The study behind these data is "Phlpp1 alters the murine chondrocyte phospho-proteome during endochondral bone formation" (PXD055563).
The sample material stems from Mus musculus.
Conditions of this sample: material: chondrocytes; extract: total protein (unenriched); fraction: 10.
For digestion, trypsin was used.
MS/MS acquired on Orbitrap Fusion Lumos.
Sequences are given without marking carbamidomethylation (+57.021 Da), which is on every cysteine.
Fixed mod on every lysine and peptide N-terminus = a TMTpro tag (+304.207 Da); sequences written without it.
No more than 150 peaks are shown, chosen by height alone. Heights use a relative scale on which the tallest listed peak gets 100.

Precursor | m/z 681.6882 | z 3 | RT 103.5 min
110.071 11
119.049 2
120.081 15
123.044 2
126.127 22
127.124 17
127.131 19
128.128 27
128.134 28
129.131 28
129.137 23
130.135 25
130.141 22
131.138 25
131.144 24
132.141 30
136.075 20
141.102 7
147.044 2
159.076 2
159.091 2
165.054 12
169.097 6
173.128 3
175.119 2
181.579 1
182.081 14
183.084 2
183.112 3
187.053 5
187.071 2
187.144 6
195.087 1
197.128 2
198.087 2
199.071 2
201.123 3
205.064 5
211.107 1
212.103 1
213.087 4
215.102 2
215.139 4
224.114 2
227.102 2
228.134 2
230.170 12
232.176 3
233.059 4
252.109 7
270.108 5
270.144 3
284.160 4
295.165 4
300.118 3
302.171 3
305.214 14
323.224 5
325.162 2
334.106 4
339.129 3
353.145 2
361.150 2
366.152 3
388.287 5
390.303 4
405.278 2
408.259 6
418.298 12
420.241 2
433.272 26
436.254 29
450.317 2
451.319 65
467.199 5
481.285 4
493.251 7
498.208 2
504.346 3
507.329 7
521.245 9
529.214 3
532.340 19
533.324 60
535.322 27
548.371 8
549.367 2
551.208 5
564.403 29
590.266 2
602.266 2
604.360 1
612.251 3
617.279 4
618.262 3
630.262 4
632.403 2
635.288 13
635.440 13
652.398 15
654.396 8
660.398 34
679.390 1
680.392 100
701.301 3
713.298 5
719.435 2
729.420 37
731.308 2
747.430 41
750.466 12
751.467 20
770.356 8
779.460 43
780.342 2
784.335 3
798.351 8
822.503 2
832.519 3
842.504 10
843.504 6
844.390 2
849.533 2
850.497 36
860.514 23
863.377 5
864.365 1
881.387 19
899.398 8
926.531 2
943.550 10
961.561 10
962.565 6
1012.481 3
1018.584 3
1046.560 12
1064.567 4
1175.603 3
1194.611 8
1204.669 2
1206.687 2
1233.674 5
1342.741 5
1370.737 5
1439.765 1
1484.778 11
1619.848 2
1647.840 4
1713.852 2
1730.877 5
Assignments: 182.081 y1 +Y | 295.165 y2 +L | 418.298 b1 +L | 533.324 b2 +D | 779.460 b4 +FV | 850.497 b5 +A | 1018.584 b7 +PA | 1233.674 b10 +TGG | 1370.737 b11 +H | 1484.778 b12 +N | 1647.840 b13 +Y | 1730.877 b14-18 | 390.303 a1 | 652.398 a3 | 751.467 a4 | 822.503 a5 | 1342.741 a11 | 1619.848 a13 | 252.109 GGH internal | 270.144 PAT internal | 366.152 GGHN internal | 521.245 PATGGH internal | 110.071 immonium H | 120.081 immonium F | 136.075 immonium Y | 305.214 cleaved tag | 126.127 reporter ion | 127.124 reporter ion | 127.131 reporter ion | 128.128 reporter ion | 128.134 reporter ion | 129.131 reporter ion | 129.137 reporter ion | 130.135 reporter ion | 130.141 reporter ion | 131.138 reporter ion | 131.144 reporter ion | 132.141 reporter ion | 183.084 y1 iso1
What it could be:
1. LDFVAPATGGHNYTLY (very strong)
Elemental formula: C89[13C]7H140N20[15N]2O27
Calculated mass: 2042.0434 Da
Mass error: -0.3 ppm
Backbone bonds with an ion: 11 of 15
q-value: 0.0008
Specificity: one end was not made by the enzyme